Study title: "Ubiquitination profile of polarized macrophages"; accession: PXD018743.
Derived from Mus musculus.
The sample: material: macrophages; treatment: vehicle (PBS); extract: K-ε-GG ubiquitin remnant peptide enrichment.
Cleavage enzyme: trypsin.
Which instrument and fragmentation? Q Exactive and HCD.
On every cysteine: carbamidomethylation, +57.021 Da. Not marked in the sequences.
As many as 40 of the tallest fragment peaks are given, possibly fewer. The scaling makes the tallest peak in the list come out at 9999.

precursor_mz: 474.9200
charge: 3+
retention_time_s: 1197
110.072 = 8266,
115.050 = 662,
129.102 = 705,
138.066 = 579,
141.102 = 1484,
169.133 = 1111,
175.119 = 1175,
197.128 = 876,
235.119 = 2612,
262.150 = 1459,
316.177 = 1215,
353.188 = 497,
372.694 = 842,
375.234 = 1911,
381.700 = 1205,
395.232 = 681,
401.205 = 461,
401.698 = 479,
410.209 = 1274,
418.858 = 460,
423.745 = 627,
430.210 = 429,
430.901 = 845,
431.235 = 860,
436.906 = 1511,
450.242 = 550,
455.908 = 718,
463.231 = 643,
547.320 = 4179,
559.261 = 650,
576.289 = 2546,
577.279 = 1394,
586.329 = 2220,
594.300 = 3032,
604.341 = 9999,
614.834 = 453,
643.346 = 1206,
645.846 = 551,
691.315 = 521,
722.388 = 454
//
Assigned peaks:
175.119 y1
262.150 y2
375.234 y3
547.320 y5
604.341 y6
423.745 y7(2+)
643.346 y11(2+)
235.119 b2
463.231 b4
577.279 b5
410.209 b6(2+)
586.329 y6-18
316.177 b3-18
559.261 b5-18
401.205 b6-18(2+)
401.698 b6-17(2+)
430.210 b7-17(2+)
169.133 int. PV-28
197.128 int. PV
110.072 imm. H
Likeliest peptide: HPVENK(+114.04)GATLSR
Probability: 99%
Competing matches: n/a
Formula: C59H99N21O20
Precursor error: +0.5 ppm
Matched intensity: 69%
Bonds covered: 9 of 11
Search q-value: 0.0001
From protein: Dedicator of cytokinesis protein 2 (Dock2, Q8C3J5)
Taxon: Mus musculus
Precursor neutral mass: 1421.738 Da
Order taken from the database: V3-E4, A8-T9